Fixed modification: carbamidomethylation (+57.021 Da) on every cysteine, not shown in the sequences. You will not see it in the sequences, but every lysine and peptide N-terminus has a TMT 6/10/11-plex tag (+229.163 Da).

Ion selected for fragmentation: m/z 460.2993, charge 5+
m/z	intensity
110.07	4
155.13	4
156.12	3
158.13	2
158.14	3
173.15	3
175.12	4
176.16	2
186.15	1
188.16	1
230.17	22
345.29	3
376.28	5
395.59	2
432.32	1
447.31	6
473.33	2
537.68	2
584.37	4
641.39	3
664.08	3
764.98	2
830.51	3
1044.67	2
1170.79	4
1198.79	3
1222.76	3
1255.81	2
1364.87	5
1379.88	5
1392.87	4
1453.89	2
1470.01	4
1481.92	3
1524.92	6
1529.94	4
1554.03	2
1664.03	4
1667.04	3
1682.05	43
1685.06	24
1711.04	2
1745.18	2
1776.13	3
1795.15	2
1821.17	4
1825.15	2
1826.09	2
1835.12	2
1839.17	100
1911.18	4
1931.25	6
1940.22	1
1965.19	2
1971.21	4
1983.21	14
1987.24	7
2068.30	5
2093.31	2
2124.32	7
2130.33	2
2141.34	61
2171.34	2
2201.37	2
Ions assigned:
m/z 376.28: y1 +K
m/z 473.33: y2 +P
m/z 1745.18: y7
m/z 1931.25: y9 +GE
m/z 1825.15: b8
m/z 110.07: imm. H
m/z 230.17: cleaved tag
Match: HGEAEKKKPK
Est. probability: 90%
Mods: only the fixed ones
Formula: C90[13C]20H186N21[15N]5O25
Monoisotopic mass: 2296.4605 Da
Explained intensity: 10%
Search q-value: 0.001
Protein match: Zinc finger CCCH domain-containing protein 15 (ZC3H15, Q8WU90)
Position in protein: 166-175
Protein's organism: Homo sapiens

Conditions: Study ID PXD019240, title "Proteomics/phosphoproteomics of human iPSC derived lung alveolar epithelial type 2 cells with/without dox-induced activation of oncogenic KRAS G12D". The biological material was derived from Homo sapiens. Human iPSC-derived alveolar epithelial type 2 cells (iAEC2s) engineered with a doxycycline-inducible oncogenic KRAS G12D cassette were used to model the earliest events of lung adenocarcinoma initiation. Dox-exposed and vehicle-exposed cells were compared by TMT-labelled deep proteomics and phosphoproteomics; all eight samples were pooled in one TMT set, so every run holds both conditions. Recorded for this sample: strain: iPSC line with NKX2-1 GFP and SFTPC tdTomato reporters; material: iPSC-derived alveolar epithelial type 2 cells; genotype: doxycycline-inducible KRAS G12D in AAVS1; extract: phosphopeptide enrichment; tmt mix: doxycycline vs vehicle. The proteins were cleaved with trypsin. The instrument used was Q Exactive HF-X. Peaks come from MaxQuant's processed lists, in which most multiply charged fragments are given as 1+.